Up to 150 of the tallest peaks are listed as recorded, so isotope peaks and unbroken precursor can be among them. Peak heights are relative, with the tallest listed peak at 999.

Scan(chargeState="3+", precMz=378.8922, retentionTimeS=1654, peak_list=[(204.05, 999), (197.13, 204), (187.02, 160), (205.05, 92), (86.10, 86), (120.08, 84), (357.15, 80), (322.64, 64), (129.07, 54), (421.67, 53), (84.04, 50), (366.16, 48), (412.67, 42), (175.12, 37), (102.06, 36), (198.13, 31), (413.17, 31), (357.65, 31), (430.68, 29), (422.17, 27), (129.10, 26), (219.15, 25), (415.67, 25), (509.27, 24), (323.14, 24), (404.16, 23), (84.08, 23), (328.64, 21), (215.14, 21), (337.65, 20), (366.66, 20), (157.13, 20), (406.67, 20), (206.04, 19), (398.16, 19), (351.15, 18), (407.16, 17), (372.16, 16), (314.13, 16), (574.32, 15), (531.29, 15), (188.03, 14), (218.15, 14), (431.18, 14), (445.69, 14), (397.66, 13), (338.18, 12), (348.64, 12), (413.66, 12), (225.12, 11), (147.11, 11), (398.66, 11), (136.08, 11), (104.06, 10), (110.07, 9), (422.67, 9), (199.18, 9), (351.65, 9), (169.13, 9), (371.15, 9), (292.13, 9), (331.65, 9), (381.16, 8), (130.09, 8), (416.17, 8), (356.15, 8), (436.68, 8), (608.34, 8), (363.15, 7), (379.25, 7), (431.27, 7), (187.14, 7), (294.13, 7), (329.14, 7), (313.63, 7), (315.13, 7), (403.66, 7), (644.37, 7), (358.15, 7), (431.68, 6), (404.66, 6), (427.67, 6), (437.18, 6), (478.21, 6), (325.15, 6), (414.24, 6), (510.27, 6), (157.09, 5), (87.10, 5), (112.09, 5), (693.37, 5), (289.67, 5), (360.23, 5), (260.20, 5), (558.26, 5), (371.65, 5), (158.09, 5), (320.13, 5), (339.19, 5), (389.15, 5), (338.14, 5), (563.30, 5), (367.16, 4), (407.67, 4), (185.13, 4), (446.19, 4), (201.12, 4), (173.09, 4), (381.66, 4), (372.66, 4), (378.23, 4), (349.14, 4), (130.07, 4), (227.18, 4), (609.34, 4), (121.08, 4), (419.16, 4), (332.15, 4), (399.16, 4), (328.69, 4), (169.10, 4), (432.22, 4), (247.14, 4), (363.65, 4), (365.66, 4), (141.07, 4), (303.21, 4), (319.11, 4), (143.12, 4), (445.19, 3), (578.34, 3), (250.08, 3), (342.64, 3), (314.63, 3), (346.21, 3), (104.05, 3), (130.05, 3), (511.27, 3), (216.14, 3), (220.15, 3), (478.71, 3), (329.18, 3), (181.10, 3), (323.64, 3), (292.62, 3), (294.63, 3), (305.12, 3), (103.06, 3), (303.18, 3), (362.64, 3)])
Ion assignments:
m/z 84.08: immonium K-NH3
m/z 86.10: immonium L/I
m/z 87.10: immonium L/I 13C
m/z 112.09: immonium R-NH3
m/z 120.08: immonium F
m/z 121.08: immonium F 13C
m/z 129.10: y1-H2O
m/z 130.09: y1-NH3
m/z 147.11: y1
m/z 289.67: y5²⁺
m/z 303.21: y2
m/z 338.18: y6-H2O²⁺
m/z 360.23: y3
m/z 414.24: y4-NH3
m/z 431.27: y4
m/z 578.34: y5
m/z 693.37: y6
Best candidate: KVTIDFAGRK
Assignment confidence: 0.55
Not ruled out: none in contention
Measured neutral mass: 1133.655 Da

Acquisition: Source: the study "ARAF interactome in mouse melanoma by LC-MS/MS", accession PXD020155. Sampled organism(s): Mus musculus. Sample conditions: strain: NRAS-mutated mouse melanoma cells; material: cultured melanoma cells; medium: HAM F-12 with 10% fetal bovine serum; extract: anti-ARAF immunoprecipitation, on-bead tryptic digest. Peptides were produced with trypsin as the protease. Acquired on Q Exactive HF-X with HCD.